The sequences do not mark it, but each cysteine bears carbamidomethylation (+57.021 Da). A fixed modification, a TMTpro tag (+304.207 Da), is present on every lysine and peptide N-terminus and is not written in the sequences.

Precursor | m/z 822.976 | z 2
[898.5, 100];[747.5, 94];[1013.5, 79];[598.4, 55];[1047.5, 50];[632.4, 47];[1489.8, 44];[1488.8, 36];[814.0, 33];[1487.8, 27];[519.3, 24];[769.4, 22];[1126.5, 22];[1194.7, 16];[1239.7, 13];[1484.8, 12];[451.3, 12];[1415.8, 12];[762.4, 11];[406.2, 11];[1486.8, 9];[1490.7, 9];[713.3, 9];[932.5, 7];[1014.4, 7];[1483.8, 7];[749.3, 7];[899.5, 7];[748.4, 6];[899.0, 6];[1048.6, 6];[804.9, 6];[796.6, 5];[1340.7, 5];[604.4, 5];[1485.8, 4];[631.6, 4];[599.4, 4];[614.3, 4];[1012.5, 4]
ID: TLIN[+0.9840]GQDFK - very high, 99%
Elemental formula: C62[13C]14H123N13[15N]4O22 | Theoretical neutral mass: 1643.9380 Da | Share of listed intensity explained: 72% | From protein: Adenosylhomocysteinase (ahcY, A0A291Q9P7) | Position in protein: 2-10 | Taxon: Streptomyces formicae | Residues whose order the peaks leave open: G5-Q6
What each peak is:
m/z 406.2: b1
m/z 451.3: y1
m/z 519.3: b2
m/z 598.4: y2
m/z 599.4: y2 13C
m/z 604.4: a3
m/z 614.3: b3-H2O
m/z 632.4: b3
m/z 713.3: y3
m/z 747.5: b4
m/z 748.4: b4 13C
m/z 814.0: p-H2O++
m/z 898.5: y5
m/z 932.5: b6
m/z 1013.5: y6
m/z 1014.4: y6 13C
m/z 1047.5: b7
m/z 1048.6: b7 13C
m/z 1126.5: y7
m/z 1194.7: b8
m/z 1239.7: y8

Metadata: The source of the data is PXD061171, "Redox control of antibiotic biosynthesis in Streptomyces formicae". The biological source of the sample is Streptomyces formicae. Experimental condition: material: whole-cell biomass; medium: SFM agar; time: 5 days growth. Proteolysis: trypsin. Note that the data were acquired on Orbitrap Eclipse with CID fragmentation. The fragment scans are low resolution (about ±0.5 m/z).